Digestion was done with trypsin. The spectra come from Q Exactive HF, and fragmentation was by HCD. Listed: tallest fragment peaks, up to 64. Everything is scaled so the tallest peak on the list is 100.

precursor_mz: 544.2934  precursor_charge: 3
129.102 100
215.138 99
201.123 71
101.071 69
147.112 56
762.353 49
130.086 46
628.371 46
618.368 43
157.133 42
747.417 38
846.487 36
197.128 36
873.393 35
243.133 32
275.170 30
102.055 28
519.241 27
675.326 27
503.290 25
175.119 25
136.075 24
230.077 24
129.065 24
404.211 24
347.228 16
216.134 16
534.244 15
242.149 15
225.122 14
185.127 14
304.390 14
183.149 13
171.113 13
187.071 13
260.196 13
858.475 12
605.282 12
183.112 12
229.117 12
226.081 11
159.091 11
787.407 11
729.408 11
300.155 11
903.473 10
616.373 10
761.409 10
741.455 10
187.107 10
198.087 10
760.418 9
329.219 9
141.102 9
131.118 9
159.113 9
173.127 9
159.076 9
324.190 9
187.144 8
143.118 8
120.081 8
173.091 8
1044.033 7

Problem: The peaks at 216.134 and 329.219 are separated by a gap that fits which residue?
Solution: The gap is 113.085, which matches leucine or isoleucine (L/I), residue mass 113.084.

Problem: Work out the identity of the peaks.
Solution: 129.102 y1-H2O; 201.123 y2-NH3; 101.071 imm Q; 147.112 y1; 762.353 y8; 130.086 y1-NH3; 628.371 b6; 873.393 y9-NH3; 275.170 y3; 102.055 imm E; 519.241 y5; 675.326 y7; 404.211 y4; 216.134 b2; 300.155 IEG internal; 741.455 b7; 329.219 b3

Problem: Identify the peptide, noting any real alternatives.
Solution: SKIEGLIQSGVDEGAK, 99%

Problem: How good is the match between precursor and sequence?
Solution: The theoretical value, m/z 544.2931, yields a relative error of +0.6 ppm.